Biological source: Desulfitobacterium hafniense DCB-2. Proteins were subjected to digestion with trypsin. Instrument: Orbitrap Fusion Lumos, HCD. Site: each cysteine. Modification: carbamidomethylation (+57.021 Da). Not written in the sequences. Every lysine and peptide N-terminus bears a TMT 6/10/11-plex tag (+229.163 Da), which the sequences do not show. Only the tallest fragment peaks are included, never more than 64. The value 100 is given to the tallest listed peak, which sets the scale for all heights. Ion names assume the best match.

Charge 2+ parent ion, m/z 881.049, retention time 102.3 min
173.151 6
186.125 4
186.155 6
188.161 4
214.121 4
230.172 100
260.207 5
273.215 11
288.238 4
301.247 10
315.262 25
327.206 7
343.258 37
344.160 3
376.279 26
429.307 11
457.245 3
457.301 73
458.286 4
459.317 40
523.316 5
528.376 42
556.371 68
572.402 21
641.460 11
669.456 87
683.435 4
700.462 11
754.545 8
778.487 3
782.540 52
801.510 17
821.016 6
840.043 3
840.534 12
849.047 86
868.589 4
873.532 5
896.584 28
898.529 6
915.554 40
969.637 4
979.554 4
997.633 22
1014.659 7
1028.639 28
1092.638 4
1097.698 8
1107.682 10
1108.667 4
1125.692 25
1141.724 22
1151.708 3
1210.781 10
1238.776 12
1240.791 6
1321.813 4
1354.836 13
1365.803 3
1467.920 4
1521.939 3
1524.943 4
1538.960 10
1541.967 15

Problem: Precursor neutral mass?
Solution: A neutral mass of 1760.083 Da follows from (m/z − 1.00728) × 2.

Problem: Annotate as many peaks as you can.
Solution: 376.279 -> y1 | 523.316 -> y2 | 979.554 -> y6 | 1092.638 -> y7 | 343.258 -> b1 | 457.301 -> b2 | 556.371 -> b3 | 669.456 -> b4 | 782.540 -> b5 | 896.584 -> b6 | 997.633 -> b7 | 1125.692 -> b8 | 1238.776 -> b9 | 459.317 -> y2-CH4SO | 572.402 -> y3-CH4SO | 700.462 -> y4-CH4SO | 801.510 -> y5-CH4SO | 915.554 -> y6-CH4SO | 1028.639 -> y7-CH4SO | 1141.724 -> y8-CH4SO | 1240.791 -> y9-CH4SO | 1354.836 -> y10-CH4SO | 1107.682 -> b8-H2O | 1108.667 -> b8-NH3 | 1321.813 -> b10-CH4SO | 315.262 -> a1 | 429.307 -> a2 | 528.376 -> a3 | 641.460 -> a4 | 754.545 -> a5 | 868.589 -> a6 | 969.637 -> a7 | 1097.698 -> a8 | 1210.781 -> a9 | 849.047 -> prec-CH4SO++ | 186.125 -> int. NV-CO | 214.121 -> int. NV | 327.206 -> int. NVL | 344.160 -> int. NTQ | 457.245 -> int. INTQ | 230.172 -> whole tag

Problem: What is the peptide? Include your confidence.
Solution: LNVLINTQIM[+15.9949]K 0.99

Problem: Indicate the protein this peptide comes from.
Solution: Formiminotransferase-cyclodeaminase (Dhaf_0556, B8FUX7), residues 162 to 172.

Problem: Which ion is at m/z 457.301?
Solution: m/z 457.301 = b2; the first 2 residues (LN), charge 1+.